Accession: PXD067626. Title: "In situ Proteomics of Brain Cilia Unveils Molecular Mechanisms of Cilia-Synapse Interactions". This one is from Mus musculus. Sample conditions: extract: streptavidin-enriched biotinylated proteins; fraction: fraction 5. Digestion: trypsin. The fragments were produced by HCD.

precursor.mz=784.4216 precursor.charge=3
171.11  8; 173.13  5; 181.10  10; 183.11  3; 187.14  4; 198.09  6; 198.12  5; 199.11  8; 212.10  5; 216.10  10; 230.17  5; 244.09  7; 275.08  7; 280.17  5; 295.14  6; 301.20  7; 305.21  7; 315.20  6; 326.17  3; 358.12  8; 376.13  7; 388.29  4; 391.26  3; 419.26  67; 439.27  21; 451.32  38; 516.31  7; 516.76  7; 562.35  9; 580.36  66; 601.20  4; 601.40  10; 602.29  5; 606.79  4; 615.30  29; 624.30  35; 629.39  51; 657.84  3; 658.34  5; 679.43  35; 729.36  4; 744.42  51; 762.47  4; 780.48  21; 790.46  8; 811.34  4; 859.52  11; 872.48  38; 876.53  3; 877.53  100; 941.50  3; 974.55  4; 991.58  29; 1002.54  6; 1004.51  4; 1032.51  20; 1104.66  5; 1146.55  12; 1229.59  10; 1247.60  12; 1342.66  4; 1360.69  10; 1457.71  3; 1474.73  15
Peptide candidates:
1. [TMTpro]-NPIDQC[Carbamidomethyl]NTLNPTVEK[TMTpro]	almost certain, 99%
Calculated monoisotopic mass: 2350.2448 Da | Precursor mass error: -0.8 ppm | Matched intensity: 81% | Bonds covered: 14 of 14 | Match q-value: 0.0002 | Protein's organism: Mus musculus | Order not fixed by the main ion series: none
Peak annotations: 171.11 is internal PT-CO; 181.10 is internal PT-H2O; 198.09 is internal NT-H2O; 199.11 is internal PT; 212.10 is internal NP; 216.10 is internal NT; 244.09 is internal DQ; 275.08 is internal C[Carbamidomethyl]N; 305.21 is tag ion; 326.17 is internal PID; 358.12 is internal C[Carbamidomethyl]NT-H2O; 376.13 is internal C[Carbamidomethyl]NT; 391.26 is a_1; 419.26 is b_1; 439.27 is y_5^2; 451.32 is y_1; 516.31 is b_2; 562.35 is y_2-H2O; 580.36 is y_2; 601.40 is a_3; 629.39 is b_3; 679.43 is y_3; 744.42 is b_4; 762.47 is y_4-H2O; 780.48 is y_4; 859.52 is y_5-H2O; 872.48 is b_5; 877.53 is y_5; 974.55 is y_6-NH3; 991.58 is y_6; 1004.51 is a_6; 1032.51 is b_6; 1104.66 is y_7; 1146.55 is b_7; 1229.59 is b_8-H2O; 1247.60 is b_8; 1360.69 is b_9; 1457.71 is b_10-NH3; 1474.73 is b_10